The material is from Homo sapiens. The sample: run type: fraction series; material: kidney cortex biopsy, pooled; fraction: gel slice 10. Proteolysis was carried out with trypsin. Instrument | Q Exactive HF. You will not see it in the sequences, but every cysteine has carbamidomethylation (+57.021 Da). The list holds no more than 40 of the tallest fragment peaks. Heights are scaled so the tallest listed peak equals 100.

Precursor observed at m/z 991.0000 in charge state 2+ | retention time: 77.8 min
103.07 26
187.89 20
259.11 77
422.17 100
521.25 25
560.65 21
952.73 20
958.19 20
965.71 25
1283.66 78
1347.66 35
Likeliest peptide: (+26)-TMYVLPFSM(ox)GPVGSPLSR
Match confidence: 0.35
Could also be: none in contention
Observed mass: 1979.985 Da
Ion assignments:
- b3, 422.17
- b2, 259.11
- y13, 1347.66
- b4, 521.25